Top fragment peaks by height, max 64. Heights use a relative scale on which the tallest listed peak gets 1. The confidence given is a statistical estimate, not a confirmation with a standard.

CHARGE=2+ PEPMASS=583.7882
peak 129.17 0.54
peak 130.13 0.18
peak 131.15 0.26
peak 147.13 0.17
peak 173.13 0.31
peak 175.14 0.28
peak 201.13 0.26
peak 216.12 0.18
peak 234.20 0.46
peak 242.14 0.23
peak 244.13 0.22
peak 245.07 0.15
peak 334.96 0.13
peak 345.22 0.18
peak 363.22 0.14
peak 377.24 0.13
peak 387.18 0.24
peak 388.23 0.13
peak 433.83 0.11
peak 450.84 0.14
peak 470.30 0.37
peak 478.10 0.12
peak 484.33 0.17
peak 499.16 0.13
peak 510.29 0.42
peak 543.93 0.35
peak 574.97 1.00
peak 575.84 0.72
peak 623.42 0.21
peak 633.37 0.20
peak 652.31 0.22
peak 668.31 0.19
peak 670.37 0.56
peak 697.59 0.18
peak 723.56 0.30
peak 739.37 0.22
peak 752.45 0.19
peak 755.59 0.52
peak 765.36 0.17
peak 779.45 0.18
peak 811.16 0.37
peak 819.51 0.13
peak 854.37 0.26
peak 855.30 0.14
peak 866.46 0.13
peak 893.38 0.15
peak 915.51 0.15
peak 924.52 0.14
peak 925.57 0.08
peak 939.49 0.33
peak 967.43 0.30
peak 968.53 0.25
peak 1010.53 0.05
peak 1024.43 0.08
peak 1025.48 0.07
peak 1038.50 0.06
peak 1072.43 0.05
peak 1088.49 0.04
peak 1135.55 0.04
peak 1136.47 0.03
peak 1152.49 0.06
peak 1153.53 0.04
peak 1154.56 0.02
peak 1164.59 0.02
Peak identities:
ion	m/z
y1 +K	147.13
y2 +S	234.20
y3 +E	363.22
y4 +F	510.29
y5 +I	623.42
y6 +E	752.45
y7 +N	866.46
y7++	433.83
y8 +T	967.43
y8++	484.33
y9 +A	1038.50
y1-H2O	129.17
y2-H2O	216.12
y3-H2O	345.22
b8-H2O	915.51
a4	387.18
prec-H2O++	574.97
Ranking: {"QATNEIFESK": "99%"}
Chemical formula: C50H79N13O19
Precursor error: +0.3 ppm
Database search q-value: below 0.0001
Protein match: Microtubule-associated tumor suppressor 1 homolog (Mtus1, Q5HZI1)
Measured neutral mass: 1165.562 Da
Stretches of unproven order: none

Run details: The sample material stems from Mus musculus. Sample details: strain: TX1072 female embryonic stem cell line or derived clone; material: embryonic stem cell nuclear extract; extract: anti-FLAG immunoprecipitation, on-bead digest. Protease: trypsin. How were the spectra acquired? On Orbitrap Fusion, using HCD. The fragment scans are low resolution (about ±0.5 m/z).